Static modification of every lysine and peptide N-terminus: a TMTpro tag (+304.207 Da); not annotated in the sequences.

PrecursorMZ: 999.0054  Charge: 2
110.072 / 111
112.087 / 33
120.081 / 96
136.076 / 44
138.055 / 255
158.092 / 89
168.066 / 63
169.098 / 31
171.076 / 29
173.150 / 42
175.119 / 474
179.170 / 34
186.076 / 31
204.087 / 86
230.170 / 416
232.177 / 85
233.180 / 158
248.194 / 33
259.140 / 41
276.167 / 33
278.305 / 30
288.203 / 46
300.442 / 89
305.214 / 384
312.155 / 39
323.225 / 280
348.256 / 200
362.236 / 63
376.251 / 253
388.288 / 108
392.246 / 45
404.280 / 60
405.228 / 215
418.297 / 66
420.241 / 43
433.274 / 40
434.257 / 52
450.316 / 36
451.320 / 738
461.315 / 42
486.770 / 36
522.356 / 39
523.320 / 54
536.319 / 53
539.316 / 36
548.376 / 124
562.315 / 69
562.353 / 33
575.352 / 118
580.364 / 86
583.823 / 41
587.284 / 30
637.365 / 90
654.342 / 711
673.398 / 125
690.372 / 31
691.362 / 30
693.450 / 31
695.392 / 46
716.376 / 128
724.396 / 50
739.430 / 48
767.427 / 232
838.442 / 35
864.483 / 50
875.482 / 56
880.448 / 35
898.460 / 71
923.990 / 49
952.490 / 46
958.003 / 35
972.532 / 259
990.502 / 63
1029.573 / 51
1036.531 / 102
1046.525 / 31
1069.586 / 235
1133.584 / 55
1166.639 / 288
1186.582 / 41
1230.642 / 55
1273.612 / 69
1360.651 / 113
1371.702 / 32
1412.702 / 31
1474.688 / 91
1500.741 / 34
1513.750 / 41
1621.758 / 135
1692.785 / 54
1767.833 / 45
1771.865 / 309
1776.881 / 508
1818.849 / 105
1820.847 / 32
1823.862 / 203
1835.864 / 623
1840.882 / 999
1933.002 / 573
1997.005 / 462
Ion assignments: 112.087 (Imm-R-17) | 120.081 (Imm-F) | 158.092 (y1-17) | 175.119 (y1) | 259.140 (y2-17) | 276.167 (y2) | 305.214 (tag ion) | 348.256 (a1) | 376.251 (b1) | 523.320 (b2) | 536.319 (y4) | 637.365 (b3) | 724.396 (b4) | 838.442 (y7) | 880.448 (b6-18) | 898.460 (b6) | 952.490 (y8) | 990.502 (p-17^2+) | 1186.582 (y10) | 1273.612 (y11) | 1360.651 (b10) | 1474.688 (y13) | 1621.758 (y14) | 1997.005 (p)
First choice: AFNSSSFNSNTFLTR - very strong
Mods: only the fixed ones
Calculated monoisotopic mass: 1995.9975 Da
Matched intensity: 23%
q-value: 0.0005
Source protein: Ran GTPase-activating protein 1 (RANGAP1, P46060)
Residues: 501-515
Measured neutral mass: 1995.996 Da
Order taken from the database: S9-N10, F12-L13

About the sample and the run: The sample was sourced from Homo sapiens. Protein digestion was performed with trypsin. Source instrument: Q Exactive HF-X. Charge deconvolution was applied to those fragments whose charge was readable.